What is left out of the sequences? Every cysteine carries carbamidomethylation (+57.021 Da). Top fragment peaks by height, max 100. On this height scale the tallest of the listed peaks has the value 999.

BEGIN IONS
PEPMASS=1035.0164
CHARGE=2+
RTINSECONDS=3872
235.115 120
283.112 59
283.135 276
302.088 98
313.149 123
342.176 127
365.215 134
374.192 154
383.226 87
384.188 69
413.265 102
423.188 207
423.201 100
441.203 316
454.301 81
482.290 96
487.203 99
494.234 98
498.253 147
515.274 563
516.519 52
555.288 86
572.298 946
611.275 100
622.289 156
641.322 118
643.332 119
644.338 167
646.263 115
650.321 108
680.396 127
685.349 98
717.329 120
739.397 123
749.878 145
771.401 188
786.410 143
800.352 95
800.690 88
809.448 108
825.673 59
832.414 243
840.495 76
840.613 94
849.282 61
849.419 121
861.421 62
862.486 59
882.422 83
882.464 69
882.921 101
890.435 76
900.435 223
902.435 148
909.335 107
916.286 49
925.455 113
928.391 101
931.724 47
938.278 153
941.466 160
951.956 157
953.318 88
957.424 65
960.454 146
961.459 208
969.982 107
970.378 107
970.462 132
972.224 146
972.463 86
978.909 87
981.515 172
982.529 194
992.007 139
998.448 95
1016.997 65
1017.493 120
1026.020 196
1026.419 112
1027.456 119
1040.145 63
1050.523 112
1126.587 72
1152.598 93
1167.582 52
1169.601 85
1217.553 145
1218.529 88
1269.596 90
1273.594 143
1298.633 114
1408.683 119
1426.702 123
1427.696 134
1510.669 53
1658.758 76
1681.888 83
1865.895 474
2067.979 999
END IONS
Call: VPLTAPTEATSTEQAGPQSAL, 99%
Formula: C88H145N23O34
Calculated mass: 2068.0324 Da
Precursor mass error: -6.9 ppm
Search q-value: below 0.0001
Measured neutral mass: 2068.018 Da
Stretches of unproven order: V1-T4, P6-T7, A9-T10, S11-T12, P17-L21
Peak annotations: GPQ internal 283.135, PQS internal 313.149, PLTA internal 383.226, a5+ 454.301, b5+ 482.290, y5-NH3+ 498.253, y5+ 515.274, y6-NH3+ 555.288, y6+ 572.298, y7+ 643.332, b7+ 680.396, y8+ 771.401, b8+ 809.448, y9-H2O+ 882.422, y9+ 900.435, b10+ 981.515, prec-H2O++ 1026.020, b11-H2O+ 1050.523, b12+ 1169.601, b13+ 1298.633, b14-H2O+ 1408.683, b14+ 1426.702, b14+ M+1 1427.696, y17+ 1658.758

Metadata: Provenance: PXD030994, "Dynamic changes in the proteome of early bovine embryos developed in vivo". The specimen is from Bos taurus. Experimental condition: strain: Holstein (donor dams); material: pooled embryos; setting: developed in vivo; time: blastocyst. Peptides were generated by digestion with trypsin. Source instrument: timsTOF Pro.